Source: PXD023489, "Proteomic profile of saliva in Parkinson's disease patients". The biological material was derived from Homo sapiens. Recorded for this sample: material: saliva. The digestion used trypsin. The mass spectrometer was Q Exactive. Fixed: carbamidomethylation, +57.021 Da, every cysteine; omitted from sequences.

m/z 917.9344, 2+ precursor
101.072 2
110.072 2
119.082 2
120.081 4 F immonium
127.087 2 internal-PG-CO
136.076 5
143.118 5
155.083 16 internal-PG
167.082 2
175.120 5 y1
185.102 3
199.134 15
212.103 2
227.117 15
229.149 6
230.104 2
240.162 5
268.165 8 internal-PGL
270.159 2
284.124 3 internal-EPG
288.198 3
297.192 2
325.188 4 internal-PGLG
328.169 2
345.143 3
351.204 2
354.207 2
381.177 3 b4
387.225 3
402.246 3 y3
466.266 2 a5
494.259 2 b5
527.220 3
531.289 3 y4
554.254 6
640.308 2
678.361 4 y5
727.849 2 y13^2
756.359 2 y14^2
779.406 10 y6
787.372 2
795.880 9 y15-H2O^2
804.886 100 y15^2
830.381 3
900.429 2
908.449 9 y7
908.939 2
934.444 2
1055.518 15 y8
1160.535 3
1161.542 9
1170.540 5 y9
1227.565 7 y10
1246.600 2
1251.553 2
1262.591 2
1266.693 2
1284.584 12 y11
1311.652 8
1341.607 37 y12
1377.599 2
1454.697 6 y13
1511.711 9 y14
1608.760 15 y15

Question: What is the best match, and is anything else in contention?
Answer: PEPGLGGGDFETFENLR
Est. probability: 99%
Close rivals: none found

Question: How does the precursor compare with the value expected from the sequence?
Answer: Against the calculated m/z of 917.9339, the error is +0.5 ppm.

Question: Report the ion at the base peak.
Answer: m/z 804.886 is y15^2: the last 15 residues (PGLGGGDFETFENLR), charge 2+.

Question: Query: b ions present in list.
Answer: b4 and b5.

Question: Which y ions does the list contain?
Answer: y1, y3, y4, y5, y6, y7, y8, y9, y10, y11, y12, y13, y14 and y15.